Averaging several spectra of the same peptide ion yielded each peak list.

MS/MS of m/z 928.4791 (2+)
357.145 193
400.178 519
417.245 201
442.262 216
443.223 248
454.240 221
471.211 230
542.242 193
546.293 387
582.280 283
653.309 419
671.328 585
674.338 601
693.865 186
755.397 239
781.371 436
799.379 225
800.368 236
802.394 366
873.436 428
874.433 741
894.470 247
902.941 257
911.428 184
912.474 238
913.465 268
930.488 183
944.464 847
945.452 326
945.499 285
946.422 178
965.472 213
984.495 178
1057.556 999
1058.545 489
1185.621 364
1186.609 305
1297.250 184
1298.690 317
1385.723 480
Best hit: AEQAASLQLAAQQELER [0.99]
Modifications: none
Formula: C77H130N24O29
Theoretical neutral mass: 1854.9436 Da
Fragment assignments: 400.18 = b4, 417.25 = y3, 442.26 = int(SLQL), 443.22 = a5, 471.21 = b5, 546.29 = y4, 653.31 = b7-18, 671.33 = b7, 674.34 = y5, 755.40 = y14-18^2, 781.37 = b8-18, 799.38 = b8, 802.39 = y6, 873.44 = y7, 894.47 = b9-18, 912.47 = b9, 913.47 = b9 isotope, 944.46 = y8, 945.45 = y8 isotope, 965.47 = b10-18, 1057.56 = y9, 1058.55 = y9 isotope, 1185.62 = y10, 1186.61 = y10 isotope, 1298.69 = y11, 1385.72 = y12

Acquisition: The sample originates from Zea mays. Fragmentation | CID.